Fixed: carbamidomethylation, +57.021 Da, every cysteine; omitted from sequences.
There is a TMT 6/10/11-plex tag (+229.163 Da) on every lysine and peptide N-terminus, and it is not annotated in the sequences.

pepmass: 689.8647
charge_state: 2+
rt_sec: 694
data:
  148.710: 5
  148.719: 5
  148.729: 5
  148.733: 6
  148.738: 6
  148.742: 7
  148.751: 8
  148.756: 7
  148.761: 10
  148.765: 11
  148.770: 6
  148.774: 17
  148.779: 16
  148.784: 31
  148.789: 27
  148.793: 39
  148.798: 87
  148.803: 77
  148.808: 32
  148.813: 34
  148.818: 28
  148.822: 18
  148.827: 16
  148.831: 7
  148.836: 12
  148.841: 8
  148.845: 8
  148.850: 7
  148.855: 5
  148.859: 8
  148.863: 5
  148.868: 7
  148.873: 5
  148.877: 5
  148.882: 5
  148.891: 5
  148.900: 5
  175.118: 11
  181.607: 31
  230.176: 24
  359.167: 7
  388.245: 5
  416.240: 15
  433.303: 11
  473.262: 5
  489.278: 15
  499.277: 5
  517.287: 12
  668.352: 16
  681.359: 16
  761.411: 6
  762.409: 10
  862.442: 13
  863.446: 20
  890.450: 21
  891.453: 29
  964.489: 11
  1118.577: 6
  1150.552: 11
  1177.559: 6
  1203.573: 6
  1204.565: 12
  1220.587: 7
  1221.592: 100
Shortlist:
- GETPFEINSR (70%)
Identified fragments: b6 890.450, p-NH3²⁺ 681.359, y4 489.278, b2 416.240, y7 862.442, b3 517.287, y1 175.118, y3-NH3 359.167, b5 761.411, b3-H2O 499.277, a2 388.245

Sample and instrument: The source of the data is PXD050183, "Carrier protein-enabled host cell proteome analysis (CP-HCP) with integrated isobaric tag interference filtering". The sample is from Escherichia coli. The sample: strain: DH5-alpha; material: cell lysate digest; medium: LB broth. Protein cleavage by trypsin. Fragmentation by HCD; spectra measured on Orbitrap Fusion.